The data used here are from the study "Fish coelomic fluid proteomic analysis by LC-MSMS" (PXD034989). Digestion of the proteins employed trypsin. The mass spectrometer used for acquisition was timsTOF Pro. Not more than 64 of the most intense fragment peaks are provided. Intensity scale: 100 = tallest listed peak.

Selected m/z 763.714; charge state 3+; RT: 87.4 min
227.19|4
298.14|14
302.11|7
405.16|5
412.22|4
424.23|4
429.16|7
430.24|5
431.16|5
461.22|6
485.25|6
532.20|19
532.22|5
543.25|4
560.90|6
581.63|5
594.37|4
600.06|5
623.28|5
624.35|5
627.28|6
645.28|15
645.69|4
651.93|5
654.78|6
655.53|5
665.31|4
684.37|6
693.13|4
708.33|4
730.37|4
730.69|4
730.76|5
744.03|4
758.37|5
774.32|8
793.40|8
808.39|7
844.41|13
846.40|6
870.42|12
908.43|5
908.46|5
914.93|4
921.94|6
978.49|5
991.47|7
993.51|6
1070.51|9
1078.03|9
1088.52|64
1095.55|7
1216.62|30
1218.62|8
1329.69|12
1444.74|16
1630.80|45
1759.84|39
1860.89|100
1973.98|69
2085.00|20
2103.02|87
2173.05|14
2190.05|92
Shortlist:
1. VSELTEWDIKPFC(cam)FINYK	99%
Chemical formula: C108H157N23O30S
Measured neutral mass: 2288.120 Da
What each peak is: 298.14 = b3-H2O, 302.11 = int WD, 405.16 = int PFC(cam), 431.16 = int EWD, 532.20 = int TEWD, 665.31 = int PFC(cam)FI, 684.37 = y5, 730.69 = y17^3, 921.94 = y14-H2O^2, 978.49 = y15-H2O^2, 991.47 = y7, 1088.52 = y8, 1216.62 = y9, 1329.69 = y10, 1444.74 = y11, 1630.80 = y12, 1759.84 = y13, 1860.89 = y14, 1973.98 = y15, 2085.00 = y16-H2O, 2103.02 = y16, 2190.05 = y17